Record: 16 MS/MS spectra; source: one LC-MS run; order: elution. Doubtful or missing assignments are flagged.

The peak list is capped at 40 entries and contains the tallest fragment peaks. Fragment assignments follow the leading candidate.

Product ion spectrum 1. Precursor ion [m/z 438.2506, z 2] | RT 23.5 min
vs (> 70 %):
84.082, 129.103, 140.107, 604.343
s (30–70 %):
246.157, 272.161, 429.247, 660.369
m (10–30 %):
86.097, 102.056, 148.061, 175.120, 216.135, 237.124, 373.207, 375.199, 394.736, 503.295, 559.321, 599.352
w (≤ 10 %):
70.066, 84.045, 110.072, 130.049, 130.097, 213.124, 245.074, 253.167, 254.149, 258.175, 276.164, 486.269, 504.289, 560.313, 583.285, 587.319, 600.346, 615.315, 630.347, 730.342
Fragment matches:
175.120: y1 +R
246.157: y2 +A
375.199: y3 +E
503.295: y4 +K
604.343: y5 +T
394.736: y6++ +K[Propionyl]
272.161: b2 +SK[Propionyl]
373.207: b3 +T
630.347: b5 +KE
486.269: y4-NH3
587.319: y5-NH3
254.149: b2-H2O
429.247: precursor-H2O++
84.045: immonium E-H2O
84.082: immonium K-NH3
102.056: immonium E
Leading candidate: SK[Propionyl]TKEAR [strong]
Mods: propionylation on K2
Theoretical neutral mass: 874.4872 Da
Mass error: -0.7 ppm
Bonds covered: 6 of 6
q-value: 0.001
Species: Homo sapiens
Precursor neutral mass: 874.487 Da

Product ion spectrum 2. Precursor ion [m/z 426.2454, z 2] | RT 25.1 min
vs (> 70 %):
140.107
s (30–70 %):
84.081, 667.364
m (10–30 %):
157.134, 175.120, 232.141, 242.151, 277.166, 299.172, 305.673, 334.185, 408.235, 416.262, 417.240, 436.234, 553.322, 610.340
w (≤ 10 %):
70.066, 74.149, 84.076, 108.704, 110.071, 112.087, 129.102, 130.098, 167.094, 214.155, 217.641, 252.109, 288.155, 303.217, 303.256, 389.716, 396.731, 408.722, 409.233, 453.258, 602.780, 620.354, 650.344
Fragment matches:
175.120: y1 +R
232.141: y2 +G
416.262: y3 +K[Propionyl]
553.322: y4 +H
277.166: y4++
610.340: y5 +G
305.673: y5++
667.364: y6 +G
334.185: y6++
242.151: b2 +K[Propionyl]G
299.172: b3 +G
436.234: b4 +H
620.354: b5 +K[Propionyl]
650.344: y6-NH3
157.134: a1
214.155: a2
408.235: a4
417.240: precursor-H2O++
252.109: int GGH
110.071: immonium H
112.087: immonium R-NH3
Leading candidate: K[Propionyl]GGHK[Propionyl]GR [weak]; or [Propionyl]-KGGHK[Propionyl]GR [weak]
Positional isomers that this scan does not fully resolve.
Species: Homo sapiens
Precursor neutral mass: 850.476 Da

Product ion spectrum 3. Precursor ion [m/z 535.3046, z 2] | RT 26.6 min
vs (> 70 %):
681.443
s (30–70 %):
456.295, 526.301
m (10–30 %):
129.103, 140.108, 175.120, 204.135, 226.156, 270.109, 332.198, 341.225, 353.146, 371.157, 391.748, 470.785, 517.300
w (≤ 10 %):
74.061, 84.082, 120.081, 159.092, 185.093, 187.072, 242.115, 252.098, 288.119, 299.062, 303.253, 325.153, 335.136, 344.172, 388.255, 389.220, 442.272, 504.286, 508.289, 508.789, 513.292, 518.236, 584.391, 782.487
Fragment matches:
175.120: y1 +R
456.295: y3 +PK[Propionyl]
584.391: y4 +K
681.443: y5 +P
341.225: y5++
782.487: y6 +T
391.748: y6++
442.272: y7++ +T
470.785: y8++ +G
187.072: b2 +EG
288.119: b3 +T
270.109: b3-H2O
371.157: b4-H2O
526.301: precursor-H2O++
226.156: int PK
74.061: immonium T
84.082: immonium K-NH3
Leading candidate: EGTTPKPK[Propionyl]R [strong]
Mods: propionylation on K8
Theoretical neutral mass: 1068.5928 Da
Mass error: +1.8 ppm
Bonds covered: 7 of 8
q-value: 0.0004
Species: Homo sapiens
Precursor neutral mass: 1068.595 Da

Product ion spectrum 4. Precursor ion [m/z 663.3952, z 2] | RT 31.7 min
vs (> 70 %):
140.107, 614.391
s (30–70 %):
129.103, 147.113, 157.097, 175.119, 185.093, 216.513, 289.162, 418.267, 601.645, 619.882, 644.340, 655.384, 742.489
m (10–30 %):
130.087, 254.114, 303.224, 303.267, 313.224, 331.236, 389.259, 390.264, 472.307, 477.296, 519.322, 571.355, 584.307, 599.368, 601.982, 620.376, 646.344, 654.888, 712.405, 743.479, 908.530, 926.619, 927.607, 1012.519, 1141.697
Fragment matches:
147.113: y1 +K
331.236: y2 +K[Propionyl]
418.267: y3 +S
614.391: y5 +PV
742.489: y6 +K
926.619: y7 +K[Propionyl]
1141.697: y9 +SQ
571.355: y9++
619.882: y10++ +P
185.093: b2 +SP
584.307: b5 +SQK[Propionyl]
712.405: b6 +K
908.530: b8 +PV
129.103: y1-H2O
130.087: y1-NH3
313.224: y2-H2O
519.322: y8-NH3++
254.114: b3-H2O
157.097: a2
654.888: precursor-NH3++
Leading candidate: SPSQK[Propionyl]KPVSK[Propionyl]K [strong]
Mods: propionylation on K5 and propionylation on K10
Theoretical neutral mass: 1324.7715 Da
Mass error: +3.3 ppm
Bonds covered: 8 of 10
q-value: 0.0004
Species: Homo sapiens
Precursor neutral mass: 1324.776 Da

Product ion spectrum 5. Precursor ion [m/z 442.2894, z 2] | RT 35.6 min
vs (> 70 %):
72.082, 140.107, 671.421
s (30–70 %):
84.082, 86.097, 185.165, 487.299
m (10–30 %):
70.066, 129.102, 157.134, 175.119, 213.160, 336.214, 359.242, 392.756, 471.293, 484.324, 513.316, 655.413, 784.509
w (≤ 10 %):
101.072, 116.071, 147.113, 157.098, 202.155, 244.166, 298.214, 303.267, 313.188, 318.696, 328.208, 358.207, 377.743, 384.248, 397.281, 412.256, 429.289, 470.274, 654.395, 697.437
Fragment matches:
175.119: y1 +R
359.242: y2 +K[Propionyl]
487.299: y3 +Q
671.421: y5 +AI
336.214: y5++
784.509: y6 +L
392.756: y6++
213.160: b2 +VL
397.281: b4 +AI
470.274: y3-NH3
654.395: y5-NH3
185.165: a2
298.214: int LAI
313.188: int QK[Propionyl]
72.082: immonium V
86.097: immonium L/I
101.072: immonium Q
Leading candidate: VLAIQK[Propionyl]R [strong]
Mods: propionylation on K6
Theoretical neutral mass: 882.5651 Da
Mass error: -0.9 ppm
Bonds covered: 5 of 6
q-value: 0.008
Species: Homo sapiens
Precursor neutral mass: 882.564 Da

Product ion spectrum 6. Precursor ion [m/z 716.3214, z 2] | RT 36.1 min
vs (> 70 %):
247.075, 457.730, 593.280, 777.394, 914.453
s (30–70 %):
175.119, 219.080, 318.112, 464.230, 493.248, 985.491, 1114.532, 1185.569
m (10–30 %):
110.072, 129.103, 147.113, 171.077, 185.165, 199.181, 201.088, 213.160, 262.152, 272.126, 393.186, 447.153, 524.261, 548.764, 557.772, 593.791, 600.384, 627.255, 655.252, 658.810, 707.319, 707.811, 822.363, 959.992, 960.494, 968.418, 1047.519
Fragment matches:
175.119: y1 +R
262.152: y2 +S
464.230: y4 +AM
777.394: y6 +K[Propionyl]E
914.453: y7 +H
457.730: y7++
985.491: y8 +A
493.248: y8++
1114.532: y9 +E
557.772: y9++
1185.569: y10 +A
658.810: y11++ +M
247.075: b2 +DM
318.112: b3 +A
447.153: b4 +E
655.252: b6 +AH
968.418: b8 +K[Propionyl]E
548.764: y9-H2O++
219.080: a2
627.255: a6
707.319: precursor-H2O++
707.811: precursor-NH3++
201.088: int AE
272.126: int AEA
110.072: immonium H
Leading candidate: DMAEAHK[Propionyl]EAMSR [strong]
Mods: propionylation on K7
Theoretical neutral mass: 1430.6282 Da
Mass error: +0.0 ppm
Bonds covered: 9 of 11
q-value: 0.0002
Species: Homo sapiens
Precursor neutral mass: 1430.628 Da

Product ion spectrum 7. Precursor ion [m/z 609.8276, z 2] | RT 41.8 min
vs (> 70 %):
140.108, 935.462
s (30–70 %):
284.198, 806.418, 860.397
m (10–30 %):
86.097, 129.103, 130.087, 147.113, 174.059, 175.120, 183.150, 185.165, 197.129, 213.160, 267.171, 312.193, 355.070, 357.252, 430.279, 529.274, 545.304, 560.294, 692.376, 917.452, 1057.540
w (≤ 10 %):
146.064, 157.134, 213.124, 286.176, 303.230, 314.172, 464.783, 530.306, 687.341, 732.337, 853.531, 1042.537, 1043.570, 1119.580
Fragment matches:
175.120: y1 +R
430.279: y3 +K[Propionyl]A
545.304: y4 +D
692.376: y5 +F
806.418: y6 +N
935.462: y7 +E
1119.580: y8 +K[Propionyl]
560.294: y8++
284.198: b2 +VK[Propionyl]
917.452: y7-H2O
267.171: b2-NH3
Leading candidate: VK[Propionyl]ENFDK[Propionyl]AR [strong]
Mods: propionylation on K2 and propionylation on K7
Theoretical neutral mass: 1217.6404 Da
Mass error: +0.2 ppm
Bonds covered: 7 of 8
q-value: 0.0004
Species: Homo sapiens
Precursor neutral mass: 1217.641 Da

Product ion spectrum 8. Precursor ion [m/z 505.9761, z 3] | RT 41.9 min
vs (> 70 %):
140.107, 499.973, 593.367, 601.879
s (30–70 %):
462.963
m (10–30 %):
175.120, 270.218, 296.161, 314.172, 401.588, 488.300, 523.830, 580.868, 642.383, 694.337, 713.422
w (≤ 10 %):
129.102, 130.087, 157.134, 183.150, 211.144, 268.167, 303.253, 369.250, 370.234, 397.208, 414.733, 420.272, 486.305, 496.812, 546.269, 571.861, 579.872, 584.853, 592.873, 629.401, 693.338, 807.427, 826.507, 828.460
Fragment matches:
175.120: y1 +R
486.305: y4 +PLT
370.234: y6++ +PR
496.812: y8++ +PR
601.879: y10++ +PL
401.588: y10+++
462.963: y11+++ +K[Propionyl]
314.172: b2 +EK[Propionyl]
488.300: y8-NH3++
592.873: y10-H2O++
593.367: y10-NH3++
296.161: b2-H2O
499.973: precursor-H2O+++
183.150: int PL-CO
211.144: int PL
Leading candidate: EK[Propionyl]PLPRPRPLTR [weak]
Precursor neutral mass: 1514.906 Da

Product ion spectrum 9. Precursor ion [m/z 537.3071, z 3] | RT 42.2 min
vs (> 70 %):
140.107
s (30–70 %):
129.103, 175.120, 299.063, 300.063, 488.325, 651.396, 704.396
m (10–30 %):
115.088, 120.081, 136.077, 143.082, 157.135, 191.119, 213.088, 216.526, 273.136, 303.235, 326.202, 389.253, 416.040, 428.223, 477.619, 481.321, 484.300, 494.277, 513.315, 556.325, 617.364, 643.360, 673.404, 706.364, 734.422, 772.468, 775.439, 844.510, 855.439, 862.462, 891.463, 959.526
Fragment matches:
175.120: y1 +R
389.253: y3 +LT
488.325: y4 +V
617.364: y5 +E
704.396: y6 +S
775.439: y7 +A
862.462: y8 +S
959.526: y9 +P
734.422: y13++
143.082: b2 +AA
651.396: b6
326.202: b6++
115.088: a2
Leading candidate: AAARPK[Propionyl]PSASEVLTR [strong]
Mods: propionylation on K6
Theoretical neutral mass: 1608.8948 Da
Mass error: +2.9 ppm
Bonds covered: 9 of 14
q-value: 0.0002
Species: Homo sapiens
Precursor neutral mass: 1608.899 Da

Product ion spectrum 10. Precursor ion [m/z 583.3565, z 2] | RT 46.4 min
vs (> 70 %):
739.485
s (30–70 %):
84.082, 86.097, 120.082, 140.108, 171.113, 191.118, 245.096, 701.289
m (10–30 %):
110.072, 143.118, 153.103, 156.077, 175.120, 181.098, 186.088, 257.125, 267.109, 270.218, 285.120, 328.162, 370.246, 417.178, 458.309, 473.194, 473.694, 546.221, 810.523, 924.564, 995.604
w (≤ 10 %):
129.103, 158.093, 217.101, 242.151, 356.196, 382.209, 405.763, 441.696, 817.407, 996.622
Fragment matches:
175.120: y1 +R
458.309: y4 +GIL
739.485: y6 +PK[Propionyl]
370.246: y6++
810.523: y7 +A
405.763: y7++
924.564: y8 +N
995.604: y9 +A
171.113: b2 +VA
242.151: b3 +A
356.196: b4 +N
158.093: y1-NH3
153.103: b2-H2O
143.118: a2
186.088: int AN
257.125: int AAN
328.162: int AANA
86.097: immonium L/I
Leading candidate: VAANAPK[Propionyl]GILR [strong]
Mods: propionylation on K7
Theoretical neutral mass: 1164.6979 Da
Mass error: +0.5 ppm
Bonds covered: 6 of 10
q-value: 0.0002
Species: Homo sapiens
Precursor neutral mass: 1164.698 Da

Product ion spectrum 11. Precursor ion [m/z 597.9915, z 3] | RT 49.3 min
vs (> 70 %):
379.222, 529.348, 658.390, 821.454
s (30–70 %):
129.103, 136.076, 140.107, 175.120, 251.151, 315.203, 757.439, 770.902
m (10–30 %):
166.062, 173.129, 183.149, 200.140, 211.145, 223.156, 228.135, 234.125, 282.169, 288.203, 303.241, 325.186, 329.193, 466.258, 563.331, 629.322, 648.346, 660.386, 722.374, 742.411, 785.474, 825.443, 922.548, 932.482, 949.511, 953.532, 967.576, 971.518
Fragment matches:
175.120: y1 +R
288.203: y2 +L
529.348: y4 +GK[Propionyl]
658.390: y5 +E
821.454: y6 +Y
949.511: y7 +Q
629.322: b7
742.411: b8 +L
971.518: b10 +TQ
932.482: y7-NH3
466.258: y7-H2O++
825.443: b9-H2O
136.076: immonium Y
Leading candidate: ADVKGGTLTQYEGK[Propionyl]LR [strong]
Mods: propionylation on K14
Theoretical neutral mass: 1790.9527 Da
Mass error: +0.0 ppm
Bonds covered: 8 of 15
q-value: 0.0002
Species: Homo sapiens
Precursor neutral mass: 1790.953 Da

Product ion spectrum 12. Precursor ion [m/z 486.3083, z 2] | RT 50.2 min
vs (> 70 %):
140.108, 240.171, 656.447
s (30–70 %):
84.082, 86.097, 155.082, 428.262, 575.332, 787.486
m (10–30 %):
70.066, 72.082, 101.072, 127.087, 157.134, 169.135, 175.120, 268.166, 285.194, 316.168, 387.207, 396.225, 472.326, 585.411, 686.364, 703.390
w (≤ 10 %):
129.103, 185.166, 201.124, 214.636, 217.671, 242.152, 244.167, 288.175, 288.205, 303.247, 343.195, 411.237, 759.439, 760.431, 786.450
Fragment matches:
175.120: y1 +R
288.205: y2 +L
472.326: y3 +K[Propionyl]
585.411: y4 +I
656.447: y5 +A
787.486: y6 +M
316.168: b2 +K[Propionyl]M
387.207: b3 +A
157.134: a1
288.175: a2
86.097: immonium L/I
Leading candidate: K[Propionyl]MAIK[Propionyl]LR [strong]; or [Propionyl]-KMAIK[Propionyl]LR [very weak]
Positional isomers that this scan does not fully resolve.
Mods: propionylation on K1 and propionylation on K5
Theoretical neutral mass: 970.5998 Da
Mass error: +2.4 ppm
Bonds covered: 6 of 6
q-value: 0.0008
Precursor neutral mass: 970.602 Da

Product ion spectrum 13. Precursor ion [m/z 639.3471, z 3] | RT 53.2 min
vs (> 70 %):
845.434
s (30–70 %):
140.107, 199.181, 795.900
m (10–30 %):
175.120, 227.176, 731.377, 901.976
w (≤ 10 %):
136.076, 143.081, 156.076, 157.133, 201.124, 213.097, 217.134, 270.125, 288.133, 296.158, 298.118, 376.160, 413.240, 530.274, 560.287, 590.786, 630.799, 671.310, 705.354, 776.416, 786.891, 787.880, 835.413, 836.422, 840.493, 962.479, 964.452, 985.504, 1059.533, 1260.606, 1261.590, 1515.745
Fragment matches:
175.120: y1 +R
705.354: y6
590.786: y10++
731.377: y12++ +K[Propionyl]P
795.900: y13++ +E
845.434: y14++ +V
901.976: y15++ +I
227.176: b2 +II
1260.606: y11-NH3
630.799: y11-NH3++
786.891: y13-H2O++
836.422: y14-H2O++
199.181: a2
413.240: int VEK[Propionyl]
Leading candidate: IIVEK[Propionyl]PFGRDLQSSDR [weak]
Precursor neutral mass: 1915.019 Da

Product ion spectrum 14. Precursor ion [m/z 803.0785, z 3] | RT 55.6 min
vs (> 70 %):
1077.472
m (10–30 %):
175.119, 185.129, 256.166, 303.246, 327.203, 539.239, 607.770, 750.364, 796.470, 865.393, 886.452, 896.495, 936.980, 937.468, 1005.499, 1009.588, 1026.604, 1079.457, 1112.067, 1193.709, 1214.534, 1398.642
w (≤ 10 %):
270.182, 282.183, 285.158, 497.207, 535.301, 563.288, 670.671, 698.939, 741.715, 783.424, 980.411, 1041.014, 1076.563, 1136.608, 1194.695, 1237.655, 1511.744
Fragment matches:
175.119: y1 +R
750.364: y5
865.393: y6 +D
980.411: y7 +D
1077.472: y8 +P
539.239: y8++
1214.534: y9 +H
607.770: y9++
1398.642: y10 +K[Propionyl]
1511.744: y11 +L
886.452: y13++ +FL
936.980: y14++ +T
1005.499: y15++ +H
1041.014: y16++ +A
1112.067: y18++ +AA
185.129: b2 +AI
256.166: b3 +A
327.203: b4 +A
535.301: b6 +AH
783.424: b8 +TF
896.495: b9 +L
1009.588: b10 +L
1193.709: b11 +K[Propionyl]
Leading candidate: AIAAAHTFLLK[Propionyl]HPDDEMMK[Propionyl]R [strong]
Mods: propionylation on K11 and propionylation on K19
Theoretical neutral mass: 2406.2188 Da
Mass error: -2.1 ppm
Bonds covered: 15 of 19
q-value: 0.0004
Species: Homo sapiens
Precursor neutral mass: 2406.214 Da

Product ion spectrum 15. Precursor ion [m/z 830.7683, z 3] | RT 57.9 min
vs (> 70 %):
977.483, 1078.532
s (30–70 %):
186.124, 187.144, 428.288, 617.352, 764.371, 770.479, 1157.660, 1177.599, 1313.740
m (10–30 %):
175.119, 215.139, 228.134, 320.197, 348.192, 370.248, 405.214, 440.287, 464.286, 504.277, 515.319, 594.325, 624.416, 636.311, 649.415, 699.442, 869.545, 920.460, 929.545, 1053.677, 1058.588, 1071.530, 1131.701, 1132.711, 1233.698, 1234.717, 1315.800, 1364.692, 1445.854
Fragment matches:
175.119: y1 +R
636.311: y6
764.371: y7 +Q
920.460: y9 +GV
977.483: y10 +G
1078.532: y11 +T
1177.599: y12 +V
228.134: b3 +GAV
Leading candidate: GAVQSGVDKTK[Propionyl]SVVTGGVQSVMGSR [very weak]; or GAVQSGVDK[Propionyl]TKSVVTGGVQSVMGSR [very weak]
Positional isomers that this scan does not fully resolve.
Precursor neutral mass: 2489.283 Da

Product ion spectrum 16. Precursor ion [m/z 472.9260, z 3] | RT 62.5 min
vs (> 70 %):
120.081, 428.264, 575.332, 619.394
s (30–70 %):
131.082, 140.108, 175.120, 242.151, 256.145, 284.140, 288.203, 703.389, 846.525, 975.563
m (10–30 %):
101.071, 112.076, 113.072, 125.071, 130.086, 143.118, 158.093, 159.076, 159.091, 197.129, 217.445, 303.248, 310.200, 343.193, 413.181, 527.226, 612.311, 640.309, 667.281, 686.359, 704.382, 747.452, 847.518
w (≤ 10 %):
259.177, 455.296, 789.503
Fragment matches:
175.120: y1 +R
288.203: y2 +L
619.394: y4 +FK[Propionyl]
310.200: y4++
789.503: y6 +GL
846.525: y7 +G
975.563: y8 +E
159.076: b2 +GT
158.093: y1-NH3
455.296: y3-NH3
667.281: b7-H2O
131.082: a2
256.145: int PW-CO
284.140: int PW
413.181: int PWE
527.226: int PWEGG
640.309: int PWEGGL
120.081: immonium F
159.091: immonium W
Leading candidate: GTPWEGGLFK[Propionyl]LR [strong]
Mods: propionylation on K10
Theoretical neutral mass: 1415.7561 Da
Mass error: +0.0 ppm
Bonds covered: 7 of 11
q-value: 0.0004
Species: Homo sapiens
Precursor neutral mass: 1415.756 Da

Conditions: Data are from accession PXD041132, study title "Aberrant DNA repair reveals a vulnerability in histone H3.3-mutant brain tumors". Sample origin: Homo sapiens. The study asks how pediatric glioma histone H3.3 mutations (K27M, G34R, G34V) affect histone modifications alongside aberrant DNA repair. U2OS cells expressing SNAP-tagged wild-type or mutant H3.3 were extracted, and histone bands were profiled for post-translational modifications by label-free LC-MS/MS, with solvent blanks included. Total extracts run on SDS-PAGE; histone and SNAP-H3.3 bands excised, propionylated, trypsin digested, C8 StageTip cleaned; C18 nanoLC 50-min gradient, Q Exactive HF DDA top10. The sample: strain: U2OS; material: cells (histone gel bands from total extract). Proteolytic enzyme: trypsin. Spectra from Q Exactive HF, fragmentation method HCD.